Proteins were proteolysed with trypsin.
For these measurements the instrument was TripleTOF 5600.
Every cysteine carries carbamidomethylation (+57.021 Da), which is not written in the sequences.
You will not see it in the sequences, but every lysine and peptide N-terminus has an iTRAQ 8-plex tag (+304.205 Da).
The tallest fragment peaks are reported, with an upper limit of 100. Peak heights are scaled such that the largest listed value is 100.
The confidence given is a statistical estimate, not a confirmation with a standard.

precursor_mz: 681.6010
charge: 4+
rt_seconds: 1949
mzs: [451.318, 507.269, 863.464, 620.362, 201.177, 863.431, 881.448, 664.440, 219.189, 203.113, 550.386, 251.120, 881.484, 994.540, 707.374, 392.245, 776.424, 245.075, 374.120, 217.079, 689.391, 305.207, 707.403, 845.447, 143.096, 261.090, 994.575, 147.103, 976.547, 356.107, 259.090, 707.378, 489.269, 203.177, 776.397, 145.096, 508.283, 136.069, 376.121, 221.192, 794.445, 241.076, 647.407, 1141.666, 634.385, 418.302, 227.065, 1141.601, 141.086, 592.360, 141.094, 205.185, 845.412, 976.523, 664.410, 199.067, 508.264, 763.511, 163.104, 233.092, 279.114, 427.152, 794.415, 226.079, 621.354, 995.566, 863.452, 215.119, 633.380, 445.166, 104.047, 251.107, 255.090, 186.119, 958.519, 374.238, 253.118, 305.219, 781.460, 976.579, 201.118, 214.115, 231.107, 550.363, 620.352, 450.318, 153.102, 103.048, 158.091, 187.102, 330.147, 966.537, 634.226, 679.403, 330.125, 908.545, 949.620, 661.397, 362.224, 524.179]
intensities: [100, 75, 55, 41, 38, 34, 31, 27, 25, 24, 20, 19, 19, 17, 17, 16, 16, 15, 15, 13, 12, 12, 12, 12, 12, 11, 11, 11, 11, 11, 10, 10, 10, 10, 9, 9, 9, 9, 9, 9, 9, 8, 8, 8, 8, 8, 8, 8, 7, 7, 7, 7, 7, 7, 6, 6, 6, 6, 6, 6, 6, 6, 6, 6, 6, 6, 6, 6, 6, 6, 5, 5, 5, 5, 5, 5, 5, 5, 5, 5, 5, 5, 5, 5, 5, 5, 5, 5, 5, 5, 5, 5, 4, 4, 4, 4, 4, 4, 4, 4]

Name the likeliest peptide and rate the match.
SDLSSSIFMEDEEADVNVK (high, 99%)

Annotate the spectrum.
y1 451.318, y2 550.386, y3 664.440, y4 763.511, b1 392.245, b2 507.269, b3 620.352, b4 707.378, b5 794.415, b6 881.448, b7 994.540, b8 1141.601, y3-NH3 647.407, b2-H2O 489.269, b5-H2O 776.397, b6-H2O 863.431, b7-H2O 976.523, a3 592.360, a7 966.537, EDE-H2O internal 356.107, EDE internal 374.120

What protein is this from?
tyrosine--tRNA ligase (Ahy_A02g005636, A0A445E7G1), residues 252 to 270.

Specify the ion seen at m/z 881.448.
m/z: 881.448 | Ion: b6 | Description: the first 6 residues (SDLSSS), charge 1+